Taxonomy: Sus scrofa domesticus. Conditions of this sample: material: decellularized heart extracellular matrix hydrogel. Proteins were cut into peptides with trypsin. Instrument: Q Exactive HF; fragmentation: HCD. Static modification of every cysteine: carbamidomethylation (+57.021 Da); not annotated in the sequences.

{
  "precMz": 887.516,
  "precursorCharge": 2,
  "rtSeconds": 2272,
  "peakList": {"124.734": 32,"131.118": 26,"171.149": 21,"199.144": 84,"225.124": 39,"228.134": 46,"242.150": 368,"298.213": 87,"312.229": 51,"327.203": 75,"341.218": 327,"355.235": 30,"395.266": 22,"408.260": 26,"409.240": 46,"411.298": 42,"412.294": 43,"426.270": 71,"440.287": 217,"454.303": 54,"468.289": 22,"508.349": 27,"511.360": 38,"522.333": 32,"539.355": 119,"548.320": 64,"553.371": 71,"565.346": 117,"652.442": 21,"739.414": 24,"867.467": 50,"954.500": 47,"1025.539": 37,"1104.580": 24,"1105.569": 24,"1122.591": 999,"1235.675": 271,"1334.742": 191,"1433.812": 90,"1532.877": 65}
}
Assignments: internal VV-CO = 171.149; internal VV = 199.144; b2-NH3 = 225.124; internal QV = 228.134; b2 = 242.150; internal VVV = 298.213; internal VVL = 312.229; internal QVV = 327.203; b3 = 341.218; internal VVVL = 411.298; a4 = 412.294; internal QVVV = 426.270; b4 = 440.287; y4 = 468.289; a5 = 511.360; b5-NH3 = 522.333; b5 = 539.355; y5-NH3 = 548.320; y5 = 565.346; b6 = 652.442; y7 = 739.414; y9 = 867.467; y10 = 954.500; y11 = 1025.539; y12-H2O = 1104.580; y12-NH3 = 1105.569; y12 = 1122.591; y13 = 1235.675; y14 = 1334.742; y15 = 1433.812; y16 = 1532.877
What it could be: {"IQVVVLPASGASSPPPVR": "high"}
Mods: none; Elemental formula: C80H136N22O23; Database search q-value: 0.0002; Residues whose order the peaks leave open: I1-Q2, G10-A11, P15-R18